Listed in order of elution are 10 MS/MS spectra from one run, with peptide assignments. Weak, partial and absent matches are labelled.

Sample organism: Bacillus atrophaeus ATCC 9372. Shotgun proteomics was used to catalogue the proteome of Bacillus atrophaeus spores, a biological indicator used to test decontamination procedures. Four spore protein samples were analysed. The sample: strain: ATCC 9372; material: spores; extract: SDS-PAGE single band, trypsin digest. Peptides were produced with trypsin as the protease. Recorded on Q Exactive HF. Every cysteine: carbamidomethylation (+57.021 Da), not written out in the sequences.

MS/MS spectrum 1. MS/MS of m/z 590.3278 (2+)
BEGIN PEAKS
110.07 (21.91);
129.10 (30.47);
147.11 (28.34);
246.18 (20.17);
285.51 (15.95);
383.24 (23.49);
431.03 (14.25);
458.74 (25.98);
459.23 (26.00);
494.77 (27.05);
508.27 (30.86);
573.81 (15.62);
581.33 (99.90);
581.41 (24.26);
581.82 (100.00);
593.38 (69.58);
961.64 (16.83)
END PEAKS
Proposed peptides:
#1 QENSKPIHVK (confidence 90%)
Peak assignments:
imm(H)	110.07
y1-H2O	129.10
y1	147.11
y2	246.18
y3	383.24
b8-H2O²⁺	458.74
b8-NH3²⁺	459.23
b9-H2O²⁺	508.27
precursor-H2O²⁺	581.33
precursor-NH3²⁺	581.82
y5	593.38

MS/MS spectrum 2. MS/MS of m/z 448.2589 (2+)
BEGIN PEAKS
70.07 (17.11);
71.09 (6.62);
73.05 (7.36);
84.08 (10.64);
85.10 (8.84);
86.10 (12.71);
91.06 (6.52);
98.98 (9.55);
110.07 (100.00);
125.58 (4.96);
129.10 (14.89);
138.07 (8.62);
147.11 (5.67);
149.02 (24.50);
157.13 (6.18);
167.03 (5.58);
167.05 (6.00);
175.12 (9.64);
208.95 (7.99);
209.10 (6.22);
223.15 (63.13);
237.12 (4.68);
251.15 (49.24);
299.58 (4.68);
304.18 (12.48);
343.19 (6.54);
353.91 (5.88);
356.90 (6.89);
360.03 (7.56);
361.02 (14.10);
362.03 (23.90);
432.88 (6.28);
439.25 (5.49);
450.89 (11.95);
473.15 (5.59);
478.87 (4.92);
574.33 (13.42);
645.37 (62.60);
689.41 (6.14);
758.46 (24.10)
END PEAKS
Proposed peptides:
#1 HLASQALR (confidence 99%)
Peak assignments:
imm(L/I)	86.10
imm(H)	110.07
y1	175.12
a2	223.15
b2	251.15
b3-H2O	304.18
precursor-H2O²⁺	439.25
y5	574.33
y6	645.37
y7	758.46

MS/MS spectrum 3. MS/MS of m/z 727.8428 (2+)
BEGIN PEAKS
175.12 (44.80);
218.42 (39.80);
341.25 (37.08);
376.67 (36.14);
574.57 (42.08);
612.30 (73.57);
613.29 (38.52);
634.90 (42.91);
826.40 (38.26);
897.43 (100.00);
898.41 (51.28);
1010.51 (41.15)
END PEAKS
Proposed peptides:
#1 GTNGDIAVDHYHR (confidence 90%)
Peak assignments:
y1	175.12
y4	612.30
y6	826.40
y7	897.43
y8	1010.51

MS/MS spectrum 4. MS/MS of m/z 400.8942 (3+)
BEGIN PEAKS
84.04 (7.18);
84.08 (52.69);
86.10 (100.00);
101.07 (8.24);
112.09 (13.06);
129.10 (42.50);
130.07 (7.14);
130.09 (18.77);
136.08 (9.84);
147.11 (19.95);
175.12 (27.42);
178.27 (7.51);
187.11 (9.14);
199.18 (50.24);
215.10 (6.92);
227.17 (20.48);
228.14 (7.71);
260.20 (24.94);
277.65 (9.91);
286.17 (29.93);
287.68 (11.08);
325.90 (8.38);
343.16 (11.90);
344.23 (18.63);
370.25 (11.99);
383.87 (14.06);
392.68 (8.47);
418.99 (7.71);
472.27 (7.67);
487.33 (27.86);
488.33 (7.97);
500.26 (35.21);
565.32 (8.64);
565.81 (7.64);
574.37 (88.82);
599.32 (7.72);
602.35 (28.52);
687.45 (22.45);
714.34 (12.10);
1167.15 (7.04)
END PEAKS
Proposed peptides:
#1 ATRGNVDVQLK (confidence 99%)
Peak assignments:
imm(Q-NH3)	84.04
imm(K-NH3)	84.08
imm(L/I)	86.10
imm(Q)	101.07
imm(R-NH3)	112.09
y1-H2O	129.10
y1-NH3	130.09
y1	147.11
y2	260.20
internal DVQ	343.16
y3-H2O	370.25
b5	500.26
y10²⁺	565.32
b6	599.32
y5	602.35
b7	714.34

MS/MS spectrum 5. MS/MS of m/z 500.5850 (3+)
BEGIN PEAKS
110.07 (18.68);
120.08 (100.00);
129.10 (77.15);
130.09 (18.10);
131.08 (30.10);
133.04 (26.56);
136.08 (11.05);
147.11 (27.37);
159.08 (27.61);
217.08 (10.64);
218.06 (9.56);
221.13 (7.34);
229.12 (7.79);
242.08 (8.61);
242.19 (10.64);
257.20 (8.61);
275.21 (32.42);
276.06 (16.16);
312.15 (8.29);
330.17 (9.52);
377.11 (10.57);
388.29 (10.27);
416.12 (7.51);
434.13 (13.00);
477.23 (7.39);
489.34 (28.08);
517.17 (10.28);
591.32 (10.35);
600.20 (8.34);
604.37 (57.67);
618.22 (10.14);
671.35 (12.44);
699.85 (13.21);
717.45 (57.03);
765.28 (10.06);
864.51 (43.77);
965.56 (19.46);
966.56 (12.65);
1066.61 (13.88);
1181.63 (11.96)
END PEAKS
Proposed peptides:
#1 TGCDTTFLDTIKK (confidence 99%)
Peak assignments:
imm(F)	120.08
y1-H2O	129.10
y1-NH3	130.09
a2	131.08
imm(C(cam))	133.04
y1	147.11
b2	159.08
internal DT	217.08
internal GC	218.06
internal LD	229.12
internal IK	242.19
y2-H2O	257.20
y2	275.21
internal CD	276.06
internal LDT-H2O	312.15
internal LDT	330.17
internal CDT	377.11
y3	388.29
b4-H2O	416.12
b4	434.13
internal TFLD	477.23
y4	489.34
b5-H2O	517.17
y10²⁺	591.32
y5	604.37
b6-H2O	618.22
y12²⁺	699.85
y6	717.45
b7-H2O	765.28
y7	864.51
y8	965.56
y9	1066.61
y10	1181.63

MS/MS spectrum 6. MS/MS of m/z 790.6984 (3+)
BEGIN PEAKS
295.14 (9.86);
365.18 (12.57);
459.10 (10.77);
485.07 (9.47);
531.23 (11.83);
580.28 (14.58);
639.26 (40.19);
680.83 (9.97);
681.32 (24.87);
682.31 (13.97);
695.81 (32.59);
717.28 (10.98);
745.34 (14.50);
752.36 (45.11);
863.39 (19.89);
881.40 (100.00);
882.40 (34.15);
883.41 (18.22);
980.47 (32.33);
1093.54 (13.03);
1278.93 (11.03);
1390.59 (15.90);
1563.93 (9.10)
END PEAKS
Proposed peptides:
#1 MKFHEMEQTDLVEATNTSMK (confidence 90%)
Peak assignments:
y3	365.18
b8²⁺	531.23
y5	580.28
b10²⁺	639.26
y6	681.32
b11²⁺	695.81
b12²⁺	745.34
y7	752.36
y8-H2O	863.39
y8	881.40
y9	980.47
y10	1093.54
b11	1390.59

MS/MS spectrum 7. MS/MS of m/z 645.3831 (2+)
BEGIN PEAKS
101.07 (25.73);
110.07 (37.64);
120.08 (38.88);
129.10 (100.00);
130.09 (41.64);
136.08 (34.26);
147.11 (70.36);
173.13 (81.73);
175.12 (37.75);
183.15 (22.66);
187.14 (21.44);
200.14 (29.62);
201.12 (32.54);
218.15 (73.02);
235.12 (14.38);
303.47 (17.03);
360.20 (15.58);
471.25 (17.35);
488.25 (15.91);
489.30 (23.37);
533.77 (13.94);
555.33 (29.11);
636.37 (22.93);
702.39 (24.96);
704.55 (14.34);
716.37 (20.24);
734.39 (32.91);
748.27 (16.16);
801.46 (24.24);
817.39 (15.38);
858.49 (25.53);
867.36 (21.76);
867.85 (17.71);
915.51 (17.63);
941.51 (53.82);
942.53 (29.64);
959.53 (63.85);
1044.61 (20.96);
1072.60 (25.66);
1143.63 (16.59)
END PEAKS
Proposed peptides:
#1 IRAVDFVGTIAK (confidence 99%)
Peak assignments:
imm(F)	120.08
y1-H2O	129.10
y1-NH3	130.09
y1	147.11
y2-H2O	200.14
y2-NH3	201.12
y2	218.15
y5	489.30
b5	555.33
precursor-H2O²⁺	636.37
b6	702.39
b7	801.46
b8	858.49
b9-H2O	941.51
b9	959.53
a10	1044.61
b10	1072.60

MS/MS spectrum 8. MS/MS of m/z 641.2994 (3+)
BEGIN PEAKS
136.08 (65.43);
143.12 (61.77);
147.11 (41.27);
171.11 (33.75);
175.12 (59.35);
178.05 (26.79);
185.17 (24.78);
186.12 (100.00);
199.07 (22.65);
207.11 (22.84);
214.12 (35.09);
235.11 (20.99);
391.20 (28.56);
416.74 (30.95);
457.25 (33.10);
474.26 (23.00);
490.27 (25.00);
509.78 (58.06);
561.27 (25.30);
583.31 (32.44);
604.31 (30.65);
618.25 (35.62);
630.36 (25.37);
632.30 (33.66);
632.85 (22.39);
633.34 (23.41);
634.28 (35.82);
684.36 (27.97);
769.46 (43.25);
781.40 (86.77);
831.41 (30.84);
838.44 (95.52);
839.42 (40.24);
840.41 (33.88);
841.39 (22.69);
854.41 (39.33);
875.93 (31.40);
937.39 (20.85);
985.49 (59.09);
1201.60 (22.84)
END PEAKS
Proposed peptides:
#1 NVGSFSESEFGPTFTSTK (confidence 90%)
Peak assignments:
y1	147.11
a2	186.12
b2	214.12
y7²⁺	391.20
y5	583.31
y6	684.36
y7	781.40
y8	838.44
b9	937.39
y9	985.49
y11	1201.60

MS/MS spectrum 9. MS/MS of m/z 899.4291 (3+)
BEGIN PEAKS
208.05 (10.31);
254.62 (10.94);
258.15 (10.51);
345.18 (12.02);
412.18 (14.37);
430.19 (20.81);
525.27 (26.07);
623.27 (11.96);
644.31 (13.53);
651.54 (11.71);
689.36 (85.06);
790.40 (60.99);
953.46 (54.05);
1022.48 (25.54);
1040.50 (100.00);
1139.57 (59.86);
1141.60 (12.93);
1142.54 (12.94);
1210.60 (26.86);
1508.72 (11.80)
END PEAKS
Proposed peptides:
#1 GAEATITGAYDTTAYAVSYTPTTGGTR (confidence 90%)
Peak assignments:
internal AVS	258.15
y7²⁺	345.18
b5-H2O	412.18
b5	430.19
b6-H2O	525.27
b7	644.31
y7	689.36
y8	790.40
y9	953.46
y10-H2O	1022.48
y10	1040.50
y11	1139.57
y12	1210.60

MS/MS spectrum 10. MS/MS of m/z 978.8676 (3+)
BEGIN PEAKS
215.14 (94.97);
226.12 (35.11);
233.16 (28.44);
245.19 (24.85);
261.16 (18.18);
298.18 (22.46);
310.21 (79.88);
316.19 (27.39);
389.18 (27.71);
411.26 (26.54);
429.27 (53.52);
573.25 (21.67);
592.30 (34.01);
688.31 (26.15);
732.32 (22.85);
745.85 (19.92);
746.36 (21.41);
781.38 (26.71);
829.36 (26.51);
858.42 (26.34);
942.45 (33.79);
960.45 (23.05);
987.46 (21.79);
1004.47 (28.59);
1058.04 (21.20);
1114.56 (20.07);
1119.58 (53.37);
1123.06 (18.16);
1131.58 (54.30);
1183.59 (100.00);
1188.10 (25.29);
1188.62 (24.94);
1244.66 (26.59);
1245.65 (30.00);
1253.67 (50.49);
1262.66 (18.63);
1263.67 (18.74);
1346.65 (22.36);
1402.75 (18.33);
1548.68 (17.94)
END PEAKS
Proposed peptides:
#1 ITITPQYVEDKLGTIANNKDLSQFIL (confidence 60%)
Peak assignments:
b2	215.14
y2	245.19
internal TIT-H2O	298.18
b3-H2O	310.21
internal TIT	316.19
internal PQY	389.18
b4-H2O	411.26
b4	429.27
internal PQYVED	732.32
y11-H2O	1244.66
y11-NH3	1245.65
y22²⁺	1253.67